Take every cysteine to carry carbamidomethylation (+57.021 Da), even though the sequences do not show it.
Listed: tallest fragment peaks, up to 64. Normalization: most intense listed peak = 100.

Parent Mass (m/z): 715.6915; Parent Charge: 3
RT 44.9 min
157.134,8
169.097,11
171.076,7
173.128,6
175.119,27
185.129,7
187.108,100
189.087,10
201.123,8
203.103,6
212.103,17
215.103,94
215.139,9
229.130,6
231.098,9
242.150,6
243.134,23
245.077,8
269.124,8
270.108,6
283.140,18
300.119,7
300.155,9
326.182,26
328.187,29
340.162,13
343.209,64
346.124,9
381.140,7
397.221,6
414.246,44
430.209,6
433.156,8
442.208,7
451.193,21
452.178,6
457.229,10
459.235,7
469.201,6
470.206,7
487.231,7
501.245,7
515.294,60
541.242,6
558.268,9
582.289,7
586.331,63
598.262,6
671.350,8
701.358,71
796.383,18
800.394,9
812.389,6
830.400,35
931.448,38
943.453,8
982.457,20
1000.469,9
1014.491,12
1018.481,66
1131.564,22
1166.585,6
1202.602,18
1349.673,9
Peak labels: y1 +R 175.119 | y3 +PA 343.209 | y4 +A 414.246 | y5 +T 515.294 | y6 +A 586.331 | y7 +D 701.358 | y8 +E 830.400 | y9 +T 931.448 | y10 +S 1018.481 | y11 +I 1131.564 | y12 +A 1202.602 | y13 +F 1349.673 | b2 +DV 215.103 | b3 +L 328.187 | b4 +E 457.229 | b8 796.383 | b9 +F 943.453 | b10 +A 1014.491 | y2-NH3 229.130 | y3-NH3 326.182 | y4-NH3 397.221 | y8-H2O 812.389 | y10-H2O 1000.469 | a2 187.108 | int(AI-CO) 157.134 | int(AP) 169.097 | int(ST-H2O) 171.076 | int(IS-CO) 173.128 | int(AI) 185.129 | int(ST) 189.087 | int(IS) 201.123 | int(TE-CO) 203.103 | int(PN) 212.103 | int(LE-CO) 215.139 | int(TE) 231.098 | int(LE) 243.134 | int(ED) 245.077 | int(GPN) 269.124 | int(PNA) 283.140 | int(LEG) 300.155 | int(GPNA) 340.162 | int(TED) 346.124 | int(PNAF) 430.209 | int(STED) 433.156 | int(PNAFA) 501.245
Top candidate: DVLEGPNAFAISTEDATAPAR
ID confidence: secure, 99%
Share of listed intensity explained: 87% | Measured neutral mass: 2144.053 Da

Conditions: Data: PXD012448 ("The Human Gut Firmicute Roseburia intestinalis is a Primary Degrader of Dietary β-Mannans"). This sample is of Roseburia intestinalis L1-82 origin. The proteins had been digested by trypsin. Note that the data were acquired on Q Exactive with HCD fragmentation.